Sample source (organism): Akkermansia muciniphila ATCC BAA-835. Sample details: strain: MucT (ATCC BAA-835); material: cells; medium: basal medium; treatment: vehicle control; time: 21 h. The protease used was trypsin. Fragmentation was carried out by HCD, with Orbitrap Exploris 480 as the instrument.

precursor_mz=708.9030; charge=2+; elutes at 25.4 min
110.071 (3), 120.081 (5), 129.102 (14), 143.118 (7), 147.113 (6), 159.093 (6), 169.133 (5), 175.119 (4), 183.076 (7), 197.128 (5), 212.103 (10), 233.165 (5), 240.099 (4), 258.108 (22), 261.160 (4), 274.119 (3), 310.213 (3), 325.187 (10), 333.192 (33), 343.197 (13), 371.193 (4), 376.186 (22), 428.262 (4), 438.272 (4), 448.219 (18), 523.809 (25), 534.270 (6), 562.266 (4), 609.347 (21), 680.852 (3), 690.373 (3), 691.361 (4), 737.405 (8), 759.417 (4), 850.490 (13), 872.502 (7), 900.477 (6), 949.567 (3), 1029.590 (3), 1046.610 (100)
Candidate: EAGIPVLQPHSLR
Confidence: 0.99
Mods: none | Formula: C63H105N19O18 | Theoretical neutral mass: 1415.7885 Da | Error: +2.1 ppm | Backbone bonds with an ion: 7 of 12 | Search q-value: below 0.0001 | Organism: Akkermansia muciniphila | Order taken from the database: E1-G3, P9-L12
Fragment ions: 110.071 Imm-H, 169.133 internal PV-CO, 175.119 y(1), 183.076 b(2)-H2O, 197.128 internal PV, 240.099 b(3)-H2O, 258.108 b(3), 310.213 internal IPV, 343.197 a(4), 371.193 b(4), 438.272 internal PVLQ, 523.809 y(9)++, 609.347 y(5), 737.405 y(6), 850.490 y(7), 949.567 y(8), 1029.590 y(9)-NH3, 1046.610 y(9)